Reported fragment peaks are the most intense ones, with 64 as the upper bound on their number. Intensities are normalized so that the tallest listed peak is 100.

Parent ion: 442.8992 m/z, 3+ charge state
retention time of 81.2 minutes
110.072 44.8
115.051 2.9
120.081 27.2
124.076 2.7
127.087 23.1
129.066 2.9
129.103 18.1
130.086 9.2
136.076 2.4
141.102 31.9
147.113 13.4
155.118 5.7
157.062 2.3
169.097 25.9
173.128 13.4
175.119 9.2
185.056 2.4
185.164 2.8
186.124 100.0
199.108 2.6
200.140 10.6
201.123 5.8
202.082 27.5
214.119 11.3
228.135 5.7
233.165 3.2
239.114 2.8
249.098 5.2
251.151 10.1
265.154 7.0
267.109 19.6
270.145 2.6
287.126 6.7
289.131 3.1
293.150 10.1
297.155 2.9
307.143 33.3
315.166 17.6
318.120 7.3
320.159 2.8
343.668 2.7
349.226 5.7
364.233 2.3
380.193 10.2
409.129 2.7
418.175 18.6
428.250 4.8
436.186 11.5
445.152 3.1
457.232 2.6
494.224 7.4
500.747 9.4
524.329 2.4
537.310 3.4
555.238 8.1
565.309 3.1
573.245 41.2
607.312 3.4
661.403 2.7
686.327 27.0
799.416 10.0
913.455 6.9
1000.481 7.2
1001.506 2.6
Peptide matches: {"NVLSNLLHEC[+57.0215]K": "99%"}
Molecular formula: C56H95N17O18S
Error: -0.3 ppm
Explained intensity: 71%
Neutral mass: 1325.676 Da
Fragment assignments: 147.11: y1, 307.14: y2, 436.19: y3, 573.25: y4, 287.13: y4 2+, 686.33: y5, 343.67: y5 2+, 799.42: y6, 913.46: y7, 457.23: y7 2+, 1000.48: y8, 500.75: y8 2+, 214.12: b2, 129.10: y1-H2O, 130.09: y1-NH3, 289.13: y2-H2O, 418.18: y3-H2O, 555.24: y4-H2O, 186.12: a2, 173.13: int LS-CO, 200.14: int NL-CO, 201.12: int LS, 202.08: int SN, 228.14: int NL, 239.11: int HE-CO, 249.10: int HE-H2O, 251.15: int LH, 267.11: int HE, 297.16: int LSN-H2O, 315.17: int LSN, 364.23: int LLH, 380.19: int LHE, 428.25: int LSNL, 110.07: imm(H)

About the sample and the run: Taxonomy: Homo sapiens. Proteome profiling of primary human endothelial cells (HUVEC) and fibroblasts stimulated with interleukin 1-beta, fractionated into secreted, cytoplasmic and nuclear proteins, to define cell type-specific inflammatory signatures. This dataset holds the cytoplasmic fraction of untreated control endothelial cells only. Experimental condition: strain: HUVEC (primary human umbilical vein endothelial cells); material: endothelial cells; extract: cytoplasmic protein fraction; treatment: untreated control; method: Q Exactive, data-dependent acquisition, label-free. The protein sample was treated with trypsin for digestion. Fragment ions were generated by HCD.